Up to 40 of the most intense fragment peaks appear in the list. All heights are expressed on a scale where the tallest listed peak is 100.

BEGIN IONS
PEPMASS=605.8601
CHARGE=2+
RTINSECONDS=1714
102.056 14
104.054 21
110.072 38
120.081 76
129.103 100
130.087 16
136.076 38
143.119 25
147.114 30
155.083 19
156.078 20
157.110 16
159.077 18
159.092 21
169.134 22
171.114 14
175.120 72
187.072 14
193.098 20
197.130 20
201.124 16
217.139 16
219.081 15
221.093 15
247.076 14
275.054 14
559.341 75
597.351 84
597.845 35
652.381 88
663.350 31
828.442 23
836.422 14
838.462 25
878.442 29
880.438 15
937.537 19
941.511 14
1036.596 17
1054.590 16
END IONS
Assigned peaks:
157.110 → y1-H2O
159.092 → immonium W
175.120 → y1
559.341 → y4
597.351 → parent-NH3++
652.381 → b6
828.442 → y7
838.462 → b7
937.537 → b8
941.511 → y8
1036.596 → b9
1054.590 → y9
Matches:
- RLLPGDWVVR (confident, 99%)
Modifications: none
Theoretical neutral mass: 1209.6982 Da
Matched intensity: 40%
Precursor neutral mass: 1209.706 Da
Residues whose order the peaks leave open: P4-D6

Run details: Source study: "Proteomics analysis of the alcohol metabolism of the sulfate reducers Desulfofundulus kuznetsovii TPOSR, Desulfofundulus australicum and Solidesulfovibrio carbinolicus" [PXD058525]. The sample was digested using trypsin. The mass spectrometer used was Orbitrap Exploris 480, with HCD as the fragmentation method.